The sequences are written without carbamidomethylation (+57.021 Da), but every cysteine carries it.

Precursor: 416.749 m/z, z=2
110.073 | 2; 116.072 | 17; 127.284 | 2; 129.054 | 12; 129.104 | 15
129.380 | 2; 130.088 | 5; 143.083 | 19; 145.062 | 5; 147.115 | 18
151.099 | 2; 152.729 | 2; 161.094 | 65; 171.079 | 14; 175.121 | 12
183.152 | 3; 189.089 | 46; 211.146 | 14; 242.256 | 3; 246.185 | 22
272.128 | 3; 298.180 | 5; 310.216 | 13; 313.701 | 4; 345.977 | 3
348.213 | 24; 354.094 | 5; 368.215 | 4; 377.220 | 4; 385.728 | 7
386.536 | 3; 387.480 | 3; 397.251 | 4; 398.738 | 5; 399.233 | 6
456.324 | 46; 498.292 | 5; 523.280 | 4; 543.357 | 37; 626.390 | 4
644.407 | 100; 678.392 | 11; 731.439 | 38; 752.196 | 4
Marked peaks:
y_1 +K	147.12
y_5	644.41
y_6 +S	731.44
b_2 +TS	189.09
y_1-NH3	130.09
y_5-H2O	626.39
y_5-H2O++	313.70
b_2-H2O	171.08
a_2	161.09
Plausible peptides:
1. TSEVLRK [0.75]

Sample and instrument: The origin of the sample is Homo sapiens. Peptides were produced with trypsin as the protease. The technique used to fragment the peptides was HCD.